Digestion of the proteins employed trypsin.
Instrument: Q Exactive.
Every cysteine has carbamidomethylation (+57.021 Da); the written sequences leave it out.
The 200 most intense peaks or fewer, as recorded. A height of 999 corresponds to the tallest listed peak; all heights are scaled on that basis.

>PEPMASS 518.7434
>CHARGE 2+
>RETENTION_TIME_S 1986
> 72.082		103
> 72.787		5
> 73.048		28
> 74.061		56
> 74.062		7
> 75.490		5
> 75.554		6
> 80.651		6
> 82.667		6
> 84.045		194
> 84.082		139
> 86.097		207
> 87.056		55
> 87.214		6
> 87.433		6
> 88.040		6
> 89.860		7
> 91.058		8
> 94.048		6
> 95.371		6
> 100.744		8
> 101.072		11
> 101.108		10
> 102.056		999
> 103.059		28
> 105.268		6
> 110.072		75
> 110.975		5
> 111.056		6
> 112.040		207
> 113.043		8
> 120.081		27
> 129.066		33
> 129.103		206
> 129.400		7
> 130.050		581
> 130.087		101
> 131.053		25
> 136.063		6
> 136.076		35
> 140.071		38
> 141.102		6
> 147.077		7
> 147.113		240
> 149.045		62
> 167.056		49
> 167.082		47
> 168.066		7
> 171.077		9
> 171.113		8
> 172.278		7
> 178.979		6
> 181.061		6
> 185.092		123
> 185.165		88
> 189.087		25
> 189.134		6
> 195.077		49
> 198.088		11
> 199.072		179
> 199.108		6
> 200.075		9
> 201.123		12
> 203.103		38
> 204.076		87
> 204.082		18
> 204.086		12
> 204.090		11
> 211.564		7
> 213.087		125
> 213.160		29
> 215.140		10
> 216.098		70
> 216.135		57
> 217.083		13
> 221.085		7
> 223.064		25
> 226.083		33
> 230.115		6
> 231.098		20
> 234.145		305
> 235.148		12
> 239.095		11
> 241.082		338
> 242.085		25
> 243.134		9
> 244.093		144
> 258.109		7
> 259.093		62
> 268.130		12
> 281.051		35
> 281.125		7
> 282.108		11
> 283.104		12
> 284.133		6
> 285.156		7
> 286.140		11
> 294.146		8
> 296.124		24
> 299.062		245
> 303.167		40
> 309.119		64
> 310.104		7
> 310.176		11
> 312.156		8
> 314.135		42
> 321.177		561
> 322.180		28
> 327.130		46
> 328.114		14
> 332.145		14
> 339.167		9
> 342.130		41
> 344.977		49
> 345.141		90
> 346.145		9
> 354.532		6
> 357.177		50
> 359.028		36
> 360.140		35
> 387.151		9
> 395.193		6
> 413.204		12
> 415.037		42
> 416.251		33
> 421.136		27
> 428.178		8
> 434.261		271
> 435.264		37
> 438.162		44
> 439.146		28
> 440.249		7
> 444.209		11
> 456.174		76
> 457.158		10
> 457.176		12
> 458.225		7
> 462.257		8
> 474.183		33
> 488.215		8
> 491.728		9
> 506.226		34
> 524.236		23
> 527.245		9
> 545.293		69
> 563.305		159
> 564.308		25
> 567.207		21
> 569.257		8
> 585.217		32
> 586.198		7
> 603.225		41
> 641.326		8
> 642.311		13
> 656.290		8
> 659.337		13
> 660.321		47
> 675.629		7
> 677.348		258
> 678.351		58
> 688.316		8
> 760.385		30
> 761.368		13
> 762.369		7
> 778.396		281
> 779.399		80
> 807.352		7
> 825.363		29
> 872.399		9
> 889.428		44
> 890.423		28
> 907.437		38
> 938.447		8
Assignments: y(1) +K = 147.113, y(2) +S = 234.145, y(3) +S = 321.177, y(4) +L = 434.261, y(5) +E = 563.305, y(6) +N = 677.348, y(7) +T = 778.396, y(8) +E = 907.437, b(1) +[Acetyl]-S = 130.050, b(2) +E = 259.093, b(3) +T = 360.140, b(4) +N = 474.183, b(5) +E = 603.225, y(1)-H2O = 129.103, y(1)-NH3 = 130.087, y(2)-H2O = 216.135, y(3)-H2O = 303.167, y(4)-H2O = 416.251, y(5)-H2O = 545.293, y(6)-H2O = 659.337, y(6)-NH3 = 660.321, y(7)-H2O = 760.385, y(7)-NH3 = 761.368, y(8)-H2O = 889.428, b(2)-H2O = 241.082, b(3)-H2O = 342.130, b(4)-H2O = 456.174, b(4)-NH3 = 457.158, b(5)-H2O = 585.217, b(5)-NH3 = 586.198, a(1) = 102.056, a(2) = 231.098, a(3) = 332.145, int. TN-H2O = 198.088, int. LS = 201.123, int. EL-CO = 215.140, int. TN = 216.098, int. NE-H2O = 226.083, int. EL = 243.134, int. NE = 244.093, int. ETN-H2O = 327.130, int. NEL-H2O = 339.167, int. ETN = 345.141, int. NEL = 357.177, int. NELS = 444.209, int. TNEL = 458.225, Imm-T = 74.061, Imm-E-H2O = 84.045, Imm-K-NH3 = 84.082, Imm-L/I = 86.097, Imm-N = 87.056, Imm-K = 101.108, a(1) 13C = 103.059, b(1) 13C = 131.053, y(2) 13C = 235.148, b(2)-H2O 13C = 242.085, y(3) 13C = 322.180, int. ETN 13C = 346.145, y(4) 13C = 435.264, b(4)-H2O 13C = 457.176, y(5) 13C = 564.308, y(6) 13C = 678.351, y(7)-NH3 13C = 762.369, y(7) 13C = 779.399, y(8)-H2O 13C = 890.423
Leading candidate: [Acetyl]-SETNELSSK
Assignment confidence: 99%
Chemical formula: C41H69N11O20
Theoretical neutral mass: 1035.4720 Da
Intensity explained: 70%
Bond coverage: 8 of 8
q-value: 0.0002
Order not fixed by the main ion series: none